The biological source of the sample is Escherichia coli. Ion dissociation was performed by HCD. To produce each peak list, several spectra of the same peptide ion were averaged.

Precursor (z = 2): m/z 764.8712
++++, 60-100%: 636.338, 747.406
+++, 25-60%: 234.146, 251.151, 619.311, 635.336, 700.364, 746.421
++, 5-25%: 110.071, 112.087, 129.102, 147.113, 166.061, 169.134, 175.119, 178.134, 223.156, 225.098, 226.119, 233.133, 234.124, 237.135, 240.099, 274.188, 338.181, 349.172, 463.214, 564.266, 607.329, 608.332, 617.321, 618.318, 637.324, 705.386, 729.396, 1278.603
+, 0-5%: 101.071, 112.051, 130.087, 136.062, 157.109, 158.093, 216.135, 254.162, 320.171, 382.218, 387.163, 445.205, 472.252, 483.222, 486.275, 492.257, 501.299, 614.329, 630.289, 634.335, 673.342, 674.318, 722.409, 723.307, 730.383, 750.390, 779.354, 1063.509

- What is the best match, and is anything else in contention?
  - LHSQGNLSQTNN[+0.9840]SK (prob. 0.98)

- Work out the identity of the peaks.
  b2 251.151
y2 234.146
Imm-H 110.071
a2 223.156
y1-H2O 129.102
y1 147.113
y3 349.172
b3 338.181
y5 564.266
y4 463.214
y12 1278.603
y1-NH3 130.087
b3-H2O 320.171
y7 779.354
Imm-Q 101.071
internal SQGN 387.163
y4-H2O 445.205
y6-H2O 674.318
y2-H2O 216.135
y10 1063.509
b7 750.390

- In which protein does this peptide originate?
  Flagellar basal-body rod protein FlgG (flgG, P0ABX5), residues 80 to 93.

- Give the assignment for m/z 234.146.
  Peak at m/z 234.146, assigned y2: the last 2 residues (SK), charge 1+.